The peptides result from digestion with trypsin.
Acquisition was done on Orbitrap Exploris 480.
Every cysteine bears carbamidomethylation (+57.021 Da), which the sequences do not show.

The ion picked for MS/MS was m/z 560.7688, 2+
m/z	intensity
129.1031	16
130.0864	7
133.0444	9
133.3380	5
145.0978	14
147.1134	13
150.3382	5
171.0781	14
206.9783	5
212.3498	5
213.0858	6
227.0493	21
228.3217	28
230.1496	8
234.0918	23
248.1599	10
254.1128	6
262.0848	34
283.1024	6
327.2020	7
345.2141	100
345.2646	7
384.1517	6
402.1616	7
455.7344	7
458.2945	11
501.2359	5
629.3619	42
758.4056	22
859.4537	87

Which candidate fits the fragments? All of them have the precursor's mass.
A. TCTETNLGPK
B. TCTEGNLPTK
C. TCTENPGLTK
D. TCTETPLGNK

TCTEGNLPTK, option B. The b and y ion matches total 5 for A, 8 for B, 6 for C and 5 for D.

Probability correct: 99%
Interpreted peaks: y3 (345.21) | y8 (859.45) | y6 (629.36) | b2 (262.08) | a2 (234.09) | y7 (758.41) | y1-H2O (129.10) | y1 (147.11) | y4 (458.29) | y2 (248.16) | imm C(cam) (133.04) | y2-H2O (230.15) | y1-NH3 (130.09) | internal TEGN (402.16) | y3-H2O (327.20) | y9-H2O++ (501.24)